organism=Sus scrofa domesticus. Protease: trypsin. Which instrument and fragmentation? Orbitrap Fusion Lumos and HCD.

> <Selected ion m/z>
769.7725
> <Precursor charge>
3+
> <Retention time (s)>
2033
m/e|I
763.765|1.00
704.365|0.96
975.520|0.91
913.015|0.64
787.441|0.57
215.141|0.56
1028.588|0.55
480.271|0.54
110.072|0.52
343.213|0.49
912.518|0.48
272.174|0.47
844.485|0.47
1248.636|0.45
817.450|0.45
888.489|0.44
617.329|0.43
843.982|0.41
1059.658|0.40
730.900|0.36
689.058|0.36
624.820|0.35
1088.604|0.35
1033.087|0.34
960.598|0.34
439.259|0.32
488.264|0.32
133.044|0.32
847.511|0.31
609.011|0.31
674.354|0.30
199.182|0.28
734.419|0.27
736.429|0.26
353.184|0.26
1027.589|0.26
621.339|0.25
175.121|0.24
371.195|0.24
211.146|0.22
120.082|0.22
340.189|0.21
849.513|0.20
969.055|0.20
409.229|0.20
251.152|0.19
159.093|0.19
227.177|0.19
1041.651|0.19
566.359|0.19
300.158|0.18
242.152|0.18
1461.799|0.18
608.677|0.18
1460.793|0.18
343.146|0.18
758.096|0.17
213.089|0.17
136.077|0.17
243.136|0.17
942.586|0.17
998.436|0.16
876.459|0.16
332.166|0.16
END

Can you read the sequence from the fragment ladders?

The 3+ precursor ion, m/z 769.7725, has neutral mass 2306.296 Da.

The y ladder begins at 19.018 (water plus a proton) and is read from the C-terminus:
y1 175.121: +156.103 = R
y2 272.174: +97.053 = P
y3 343.213: +71.039 = A
y4 480.271: +137.058 = H
y5 617.329: +137.058 = H
y6 704.365: +87.036 = S
y7 817.450: +113.085 = L/I
y8 888.489: +71.039 = A
y9 975.520: +87.031 = S
y10 1088.604: +113.084 = L/I
y11 1248.636: +160.032 = C(+57.02)
y13 1460.793: +212.157 = possibly L/I + V
End of the y ladder to MH+: 846.51 = a gap that this step does not resolve

We read the b series from the N-terminus, starting from a proton (1.007):
b2 243.136: +242.129 = possibly E + L/I, or K + N
b3 300.158: +57.022 = G
b4 371.195: +71.037 = A
b6 621.339: +250.144 = possibly H + L/I
b7 734.419: +113.080 = L/I
b8 847.511: +113.092 = L/I
b9 960.598: +113.087 = L/I
b10 1059.658: +99.060 = V

That gives (242.129 Da)GA(250.144 Da)LLLVC[Carbamidomethyl]LSALSHHAPR; these steps do not settle the rest. L = Leu or Ile.

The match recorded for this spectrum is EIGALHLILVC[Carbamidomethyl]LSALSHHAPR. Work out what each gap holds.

242.129 = EI (calculated 242.127)
250.144 = LH (calculated 250.143)
Total: 2306.268 Da calculated, 2306.296 Da from the precursor.

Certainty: 99%
Peaks accounted for:
imm(H) 110.07
imm(C(cam)) 133.04
y1 175.12
int. LI-CO 199.18
a2 215.14
int. LI 227.18
int. IGA 242.15
b2 243.14
int. LH 251.15
y2 272.17
b3 300.16
y3 343.21
b4-H2O 353.18
b4 371.20
y7++ 409.23
y4 480.27
y9++ 488.26
y5 617.33
b6 621.34
y11++ 624.82
y12++ 674.35
y19+++ 689.06
y6 704.37
y13++ 730.90
b7 734.42
parent-H2O+++ 763.77
y14++ 787.44
y7 817.45
y15++ 843.98
y15++ M+1 844.49
b8 847.51
y8 888.49
y16++ 912.52
y16++ M+1 913.02
b9-H2O 942.59
b9 960.60
y17++ 969.06
y9 975.52
y19++ 1033.09
b10-H2O 1041.65
b10 1059.66
y10 1088.60
y11 1248.64
y13 1460.79
y13 M+1 1461.80